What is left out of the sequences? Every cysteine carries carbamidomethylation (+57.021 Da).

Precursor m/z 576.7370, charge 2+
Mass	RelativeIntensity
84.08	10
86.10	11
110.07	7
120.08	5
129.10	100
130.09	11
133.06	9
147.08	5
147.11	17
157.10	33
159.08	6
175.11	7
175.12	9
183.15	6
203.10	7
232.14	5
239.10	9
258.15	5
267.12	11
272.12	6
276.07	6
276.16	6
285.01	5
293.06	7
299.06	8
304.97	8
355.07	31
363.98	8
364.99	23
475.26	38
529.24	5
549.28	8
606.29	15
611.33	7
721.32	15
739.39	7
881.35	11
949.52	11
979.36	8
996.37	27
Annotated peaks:
147.11	y1
276.16	y2
606.29	y5
721.32	y6
881.35	y7
996.37	y8
157.10	b2
272.12	b3
130.09	y1-NH3
258.15	y2-H2O
129.10	a2
276.07	int DC
84.08	K-NH3 immonium
86.10	L/I immonium
Match: GVDCDGCLEK
P(correct): 99%
Other contenders: n/a
Mods: only the fixed ones | Theoretical neutral mass: 1151.4587 Da | Precursor mass error: +0.6 ppm | Explained intensity: 51% | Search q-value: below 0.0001 | Protein's organism: Ectocarpus siliculosus | Neutral mass: 1151.459 Da | Order taken from the database: G1-V2, G6-L8

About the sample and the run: Sample from Ectocarpus siliculosus. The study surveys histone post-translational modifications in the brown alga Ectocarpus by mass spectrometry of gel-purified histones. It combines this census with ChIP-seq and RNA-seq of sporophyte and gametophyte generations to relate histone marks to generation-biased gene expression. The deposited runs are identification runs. Sample details: strain: Ec32; material: histones from isolated nuclei; extract: acid-extracted histones, SDS-PAGE gel band, protease digest. For digestion, trypsin was used. Setup: Q Exactive HF-X, HCD.